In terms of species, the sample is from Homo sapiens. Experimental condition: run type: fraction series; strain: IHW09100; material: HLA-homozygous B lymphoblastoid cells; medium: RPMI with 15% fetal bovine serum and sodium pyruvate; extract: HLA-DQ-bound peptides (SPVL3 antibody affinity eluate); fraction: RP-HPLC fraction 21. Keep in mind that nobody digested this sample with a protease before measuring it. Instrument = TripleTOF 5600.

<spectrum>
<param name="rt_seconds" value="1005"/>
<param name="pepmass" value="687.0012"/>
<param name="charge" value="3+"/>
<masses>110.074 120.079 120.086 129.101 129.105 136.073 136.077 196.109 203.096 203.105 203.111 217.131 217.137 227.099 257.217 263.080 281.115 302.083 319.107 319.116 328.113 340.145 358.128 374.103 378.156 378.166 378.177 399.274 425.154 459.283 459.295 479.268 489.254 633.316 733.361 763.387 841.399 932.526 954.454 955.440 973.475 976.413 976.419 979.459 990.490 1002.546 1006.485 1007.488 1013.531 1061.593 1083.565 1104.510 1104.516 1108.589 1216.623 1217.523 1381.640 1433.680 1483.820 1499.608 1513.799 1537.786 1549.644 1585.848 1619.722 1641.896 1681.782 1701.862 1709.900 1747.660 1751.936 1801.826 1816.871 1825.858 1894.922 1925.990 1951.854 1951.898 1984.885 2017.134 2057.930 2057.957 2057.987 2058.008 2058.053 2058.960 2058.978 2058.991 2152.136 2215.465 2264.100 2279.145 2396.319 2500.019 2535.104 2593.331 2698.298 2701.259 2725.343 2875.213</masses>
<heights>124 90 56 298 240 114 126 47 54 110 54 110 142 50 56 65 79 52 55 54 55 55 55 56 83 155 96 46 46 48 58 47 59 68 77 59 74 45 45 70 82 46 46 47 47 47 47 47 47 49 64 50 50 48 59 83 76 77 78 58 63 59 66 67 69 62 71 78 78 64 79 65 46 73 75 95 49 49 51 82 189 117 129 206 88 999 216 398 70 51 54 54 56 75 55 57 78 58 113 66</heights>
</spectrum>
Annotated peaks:
m/z 281.115: y_2
m/z 378.166: y_3
m/z 841.399: y_7
m/z 955.440: y_8
m/z 1083.565: y_9
m/z 1701.862: y_14
m/z 1816.871: y_15
m/z 973.475: y_16²⁺
m/z 358.128: b_3
m/z 976.419: b_8
m/z 1104.516: b_9
m/z 1381.640: b_11
m/z 1681.782: b_14
m/z 1925.990: b_16
m/z 1537.786: y_13-NH3
m/z 954.454: b_16-H2O²⁺
m/z 2058.978: prec
m/z 120.079: immonium F
m/z 136.077: immonium Y
Candidate sequences:
- (ac)-AEDM(ox)ETKIKNYKTAPFD (0.99)
Precursor mass error: +9.8 ppm; Explained intensity: 18%; Backbone bonds with an ion: 10 of 16; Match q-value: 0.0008; Source protein: Cytochrome c oxidase subunit 6B1 (COX6B1, P14854); Location: 2-18; Taxon: Homo sapiens; Neutral mass: 2057.982 Da; Residues whose order the peaks leave open: M4-I8, K12-A14